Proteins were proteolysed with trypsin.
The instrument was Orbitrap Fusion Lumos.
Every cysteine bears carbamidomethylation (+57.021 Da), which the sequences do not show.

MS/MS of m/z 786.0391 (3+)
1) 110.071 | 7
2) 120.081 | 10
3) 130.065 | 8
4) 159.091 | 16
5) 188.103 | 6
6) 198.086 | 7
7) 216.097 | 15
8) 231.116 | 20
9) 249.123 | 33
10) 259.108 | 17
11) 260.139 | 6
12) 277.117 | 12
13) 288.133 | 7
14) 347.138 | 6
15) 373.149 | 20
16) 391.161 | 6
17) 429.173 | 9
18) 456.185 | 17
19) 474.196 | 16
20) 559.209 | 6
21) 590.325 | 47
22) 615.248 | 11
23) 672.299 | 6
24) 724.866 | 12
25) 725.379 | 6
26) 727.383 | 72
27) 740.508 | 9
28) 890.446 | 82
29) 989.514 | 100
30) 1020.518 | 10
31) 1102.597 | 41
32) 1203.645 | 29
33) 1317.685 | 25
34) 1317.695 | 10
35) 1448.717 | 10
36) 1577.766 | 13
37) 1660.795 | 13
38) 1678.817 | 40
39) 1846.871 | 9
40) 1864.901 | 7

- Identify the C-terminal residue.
  Arginine, written R.

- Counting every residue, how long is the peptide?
  Residues: 20.

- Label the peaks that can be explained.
  y6 590.33
y7 727.38
y8 890.45
y9 989.51
y10 1102.60
y11 1203.65
y12 1317.70
y13 1448.72
y13++ 724.87
y14 1577.77
y15 1678.82
y16 1864.90
b2 277.12
b3 391.16
y15-H2O 1660.80
y16-H2O 1846.87
b2-H2O 259.11
b3-H2O 373.15
b4-H2O 474.20
a2 249.12
int. NT-CO 188.10
int. NT-H2O 198.09
int. NT 216.10
int. TW-CO 260.14
int. TW 288.13
int. MNT 347.14
imm(H) 110.07
imm(F) 120.08
imm(W) 159.09

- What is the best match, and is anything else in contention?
  EFNTWTEMNTIVYHGSLASR
Confidence: very strong

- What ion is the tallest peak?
  The peak at m/z 989.514 belongs to y9, i.e. the last 9 residues (VYHGSLASR), charge 1+.

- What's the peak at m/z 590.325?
  Assignment for m/z 590.325: y6, i.e. the last 6 residues (GSLASR), charge 1+.